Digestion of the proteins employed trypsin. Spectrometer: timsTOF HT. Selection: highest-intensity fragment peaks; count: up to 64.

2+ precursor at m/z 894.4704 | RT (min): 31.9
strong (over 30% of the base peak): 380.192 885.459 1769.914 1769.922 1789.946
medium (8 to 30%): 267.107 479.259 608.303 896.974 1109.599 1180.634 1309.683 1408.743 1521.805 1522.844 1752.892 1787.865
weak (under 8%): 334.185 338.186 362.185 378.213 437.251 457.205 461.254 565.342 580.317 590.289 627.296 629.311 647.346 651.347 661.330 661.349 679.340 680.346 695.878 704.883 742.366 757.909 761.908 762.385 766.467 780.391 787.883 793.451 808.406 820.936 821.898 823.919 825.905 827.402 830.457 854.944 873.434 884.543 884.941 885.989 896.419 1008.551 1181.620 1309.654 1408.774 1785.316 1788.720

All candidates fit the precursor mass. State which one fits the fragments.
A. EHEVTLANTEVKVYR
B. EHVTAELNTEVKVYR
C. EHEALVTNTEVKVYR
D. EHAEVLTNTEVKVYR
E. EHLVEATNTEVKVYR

E
Per candidate, the matched b and y ions number 8 for A, 9 for B, 10 for C, 10 for D and 17 for E.

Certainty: near certain
Annotated peaks: 267.107 is b(2) | 338.186 is y(2) | 362.185 is b(3)-H2O | 380.192 is b(3) | 437.251 is y(3) | 461.254 is b(4)-H2O | 479.259 is b(4) | 565.342 is y(4) | 590.289 is b(5)-H2O | 608.303 is b(5) | 651.347 is a(6) | 661.330 is b(6)-H2O | 679.340 is b(6) | 695.878 is y(12)-H2O^2+ | 704.883 is y(12)^2+ | 762.385 is b(7)-H2O | 780.391 is b(7) | 793.451 is y(6) | 820.936 is y(14)-H2O^2+ | 885.459 is precursor-H2O^2+ | 1008.551 is y(8) | 1109.599 is y(9) | 1180.634 is y(10) | 1309.683 is y(11) | 1408.743 is y(12) | 1521.805 is y(13)